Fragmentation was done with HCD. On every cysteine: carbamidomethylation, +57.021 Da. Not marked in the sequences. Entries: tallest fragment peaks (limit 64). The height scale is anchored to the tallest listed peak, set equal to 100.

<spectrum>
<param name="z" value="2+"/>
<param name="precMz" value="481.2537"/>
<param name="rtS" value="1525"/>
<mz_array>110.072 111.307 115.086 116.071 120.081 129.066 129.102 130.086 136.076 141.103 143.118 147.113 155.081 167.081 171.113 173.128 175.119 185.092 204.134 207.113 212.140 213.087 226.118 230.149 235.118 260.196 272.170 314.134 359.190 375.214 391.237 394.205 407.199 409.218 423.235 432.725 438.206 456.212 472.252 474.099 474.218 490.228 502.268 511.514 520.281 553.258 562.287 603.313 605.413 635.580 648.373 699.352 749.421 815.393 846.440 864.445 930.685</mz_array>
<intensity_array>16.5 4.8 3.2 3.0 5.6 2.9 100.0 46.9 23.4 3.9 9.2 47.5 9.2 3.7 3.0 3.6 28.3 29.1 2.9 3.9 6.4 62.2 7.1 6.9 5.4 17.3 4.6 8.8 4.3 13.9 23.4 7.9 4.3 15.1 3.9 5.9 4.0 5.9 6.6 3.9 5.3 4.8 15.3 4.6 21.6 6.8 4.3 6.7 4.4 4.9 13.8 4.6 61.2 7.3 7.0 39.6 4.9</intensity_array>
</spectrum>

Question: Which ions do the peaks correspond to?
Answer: y1 +K at 147.113; y2 +L at 260.196; y3 +M at 391.237; y4 +E at 520.281; y5 +K at 648.373; y6 +T at 749.421; y6(2+) at 375.214; y7 +D at 864.445; y7(2+) at 432.725; b2 +PD at 213.087; b3 +T at 314.134; b7 at 815.393; y1-H2O at 129.102; y1-NH3 at 130.086; y4-H2O at 502.268; y7-H2O at 846.440; b5-H2O at 553.258; a2 at 185.092; precursor-H2O(2+) at 472.252; TK-H2O internal at 212.140; TK internal at 230.149; TKE internal at 359.190; DTKE internal at 474.218

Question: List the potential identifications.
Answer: PDTKEMLK - very strong, 99%

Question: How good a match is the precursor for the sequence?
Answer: Expected m/z 481.2548; deviation -2.3 ppm.